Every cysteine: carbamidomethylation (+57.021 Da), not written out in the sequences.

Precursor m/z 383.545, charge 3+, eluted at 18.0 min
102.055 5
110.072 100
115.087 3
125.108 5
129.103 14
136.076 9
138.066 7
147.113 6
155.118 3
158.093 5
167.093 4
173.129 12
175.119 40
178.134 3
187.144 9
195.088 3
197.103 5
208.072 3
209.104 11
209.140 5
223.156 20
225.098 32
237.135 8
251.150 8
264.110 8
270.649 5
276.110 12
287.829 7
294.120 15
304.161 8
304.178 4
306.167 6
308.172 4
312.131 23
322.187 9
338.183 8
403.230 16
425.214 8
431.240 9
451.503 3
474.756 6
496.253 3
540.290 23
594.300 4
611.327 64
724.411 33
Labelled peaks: 175.119 y1 | 304.161 y2 | 403.230 y3 | 540.290 y4 | 270.649 y4^2 | 611.327 y5 | 306.167 y5^2 | 724.411 y6 | 431.240 y7^2 | 287.829 y7^3 | 474.756 y8^2 | 425.214 b4 | 158.093 y1-NH3 | 594.300 y5-NH3 | 173.129 a2 | 197.103 int SH-CO | 209.104 int AH | 209.140 int HV-CO | 223.156 int HI-CO | 225.098 int SH | 237.135 int HV | 251.150 int HI | 294.120 int SSH-H2O | 308.172 int AHV | 312.131 int SSH | 322.187 int HIA | 338.183 int SHI | 102.055 imm E | 110.072 imm H
Possible peptides:
1. LSSHIAHVER [very strong, 99%]
Modifications: none
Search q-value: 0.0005
Protein match: Gelsolin (GSN, Q28372)
Location: 359-368
Organism: Equus caballus
Precursor neutral mass: 1147.613 Da
Cleavage: one end was not made by the enzyme
Order not fixed by the main ion series: L1-S2

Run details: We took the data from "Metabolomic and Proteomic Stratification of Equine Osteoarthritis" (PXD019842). Sampled organism(s): Equus caballus. Sample conditions: material: synovial fluid; extract: native (no depletion). Protease used: trypsin. The spectra were recorded on Q Exactive.